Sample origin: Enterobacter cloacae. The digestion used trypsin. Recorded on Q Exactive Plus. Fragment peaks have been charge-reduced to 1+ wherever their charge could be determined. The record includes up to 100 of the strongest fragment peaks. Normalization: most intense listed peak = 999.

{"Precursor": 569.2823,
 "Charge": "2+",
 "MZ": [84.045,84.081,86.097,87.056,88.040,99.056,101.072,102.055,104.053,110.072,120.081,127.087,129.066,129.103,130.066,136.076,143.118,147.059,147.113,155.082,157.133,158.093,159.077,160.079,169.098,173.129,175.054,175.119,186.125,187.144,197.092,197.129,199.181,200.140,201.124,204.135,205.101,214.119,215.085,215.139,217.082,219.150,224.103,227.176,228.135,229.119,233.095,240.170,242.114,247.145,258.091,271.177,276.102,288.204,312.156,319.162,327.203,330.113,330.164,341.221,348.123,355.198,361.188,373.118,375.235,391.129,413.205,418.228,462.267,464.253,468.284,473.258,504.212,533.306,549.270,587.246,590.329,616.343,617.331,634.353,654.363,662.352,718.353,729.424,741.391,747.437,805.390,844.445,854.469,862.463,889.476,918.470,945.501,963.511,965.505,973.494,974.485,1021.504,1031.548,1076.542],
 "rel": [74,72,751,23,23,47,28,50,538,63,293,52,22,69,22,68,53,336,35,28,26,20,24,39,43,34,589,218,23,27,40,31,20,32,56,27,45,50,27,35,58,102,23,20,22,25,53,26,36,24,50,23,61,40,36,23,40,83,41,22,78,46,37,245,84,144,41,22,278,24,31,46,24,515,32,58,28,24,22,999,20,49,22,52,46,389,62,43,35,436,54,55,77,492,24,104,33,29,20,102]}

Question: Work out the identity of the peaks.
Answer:
  175.119 y1
  288.204 y2
  375.235 y3
  462.267 y4
  533.306 y5
  634.353 y6
  747.437 y7
  862.463 y8
  963.511 y9
  175.054 b1
  276.102 b2
  391.129 b3
  504.212 b4
  158.093 y1-NH3
  271.177 y2-NH3
  616.343 y6-H2O
  617.331 y6-NH3
  729.424 y7-H2O
  945.501 y9-H2O
  473.258 y9-H2O 2+
  258.091 b2-H2O
  373.118 b3-H2O
  587.246 b5-H2O
  147.059 a1
  159.077 AS internal
  173.129 SL-CO internal
  187.144 LT-CO internal
  197.129 LT-H2O internal
  201.124 SL internal
  215.139 LT internal
  217.082 TD internal
  229.119 DL internal
  312.156 TDL-H2O internal
  330.164 TDL internal
  86.097 immonium L/I
  88.040 immonium D
  104.053 immonium M

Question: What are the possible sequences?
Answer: (carb)-MTDLTASSLR [fairly high]

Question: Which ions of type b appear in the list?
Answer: b1, b2, b3 and b4.

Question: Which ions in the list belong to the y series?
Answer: y1, y2, y3, y4, y5, y6, y7, y8 and y9.

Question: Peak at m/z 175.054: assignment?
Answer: Assignment for m/z 175.054: b1, i.e. the first residue (M), charge 1+.

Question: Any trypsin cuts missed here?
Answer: No.